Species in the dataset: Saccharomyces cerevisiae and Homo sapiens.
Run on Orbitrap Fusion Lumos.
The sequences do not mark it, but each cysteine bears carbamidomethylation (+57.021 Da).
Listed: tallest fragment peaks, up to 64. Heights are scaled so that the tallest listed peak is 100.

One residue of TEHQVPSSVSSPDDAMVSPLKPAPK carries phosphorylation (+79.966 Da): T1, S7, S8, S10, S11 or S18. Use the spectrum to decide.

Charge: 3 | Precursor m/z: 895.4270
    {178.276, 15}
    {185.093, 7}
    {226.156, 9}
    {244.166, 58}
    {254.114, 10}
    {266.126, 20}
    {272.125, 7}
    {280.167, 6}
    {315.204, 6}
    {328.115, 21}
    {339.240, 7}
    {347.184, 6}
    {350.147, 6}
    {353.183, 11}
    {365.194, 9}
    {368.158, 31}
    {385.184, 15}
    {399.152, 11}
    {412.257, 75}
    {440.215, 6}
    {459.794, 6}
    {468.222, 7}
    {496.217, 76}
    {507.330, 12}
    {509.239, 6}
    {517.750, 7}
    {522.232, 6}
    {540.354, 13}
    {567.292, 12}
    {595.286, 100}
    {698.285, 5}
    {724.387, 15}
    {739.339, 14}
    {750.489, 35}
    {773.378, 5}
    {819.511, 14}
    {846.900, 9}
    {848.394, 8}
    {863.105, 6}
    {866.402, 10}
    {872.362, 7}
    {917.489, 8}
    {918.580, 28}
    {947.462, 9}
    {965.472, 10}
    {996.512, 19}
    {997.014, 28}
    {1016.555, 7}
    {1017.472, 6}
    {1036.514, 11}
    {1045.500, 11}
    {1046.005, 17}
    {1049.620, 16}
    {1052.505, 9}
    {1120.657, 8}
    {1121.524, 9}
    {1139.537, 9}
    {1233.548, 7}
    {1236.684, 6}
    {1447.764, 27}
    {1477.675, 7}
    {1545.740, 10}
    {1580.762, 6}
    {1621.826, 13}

Checked against y8 at 917.489, b11 at 1139.537 and y14 at 1545.740: S18 fits, no fit for S11. The evidence from b10 at 1052.505, b11 at 1139.537 and y14 at 1545.740 fits S18 and not S10. Compatible with b8 at 866.402, b9 at 965.472 and y14 at 1545.740: S18. Not compatible: S8. The modified residue is S18: TEHQVPSSVSSPDDAMVS[Phospho]PLKPAPK.

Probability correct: 99%
Peaks accounted for: 244.166 y2 +PK, 315.204 y3 +A, 412.257 y4 +P, 540.354 y5 +K, 750.489 y7 +PL, 917.489 y8 +S[Phospho], 1016.555 y9 +V, 1545.740 y14, 773.378 y14^2, 1045.500 y20^2, 368.158 b3 +TEH, 496.217 b4 +Q, 595.286 b5 +V, 866.402 b8 +PSS, 965.472 b9 +V, 1052.505 b10 +S, 1139.537 b11 +S, 226.156 y2-H2O, 819.511 y8-H3PO4, 918.580 y9-H3PO4, 459.794 y9-H3PO4^2, 1049.620 y10-H3PO4, 1120.657 y11-H3PO4, 1447.764 y14-H3PO4, 724.387 y14-H3PO4^2, 1621.826 y16-H3PO4, 996.512 y20-H3PO4^2, 350.147 b3-H2O, 848.394 b8-H2O, 947.462 b9-H2O, 517.750 b10-H2O^2, 1121.524 b11-H2O, 468.222 a4, 567.292 a5, 185.093 internal PS, 254.114 internal PSS-H2O, 266.126 internal HQ, 272.125 internal PSS, 328.115 internal PDD, 339.240 internal PLK, 365.194 internal HQV, 399.152 internal PDDA, 507.330 internal PLKPA, 997.014 y20-H3PO4^2 M+1, 1046.005 y20^2 M+1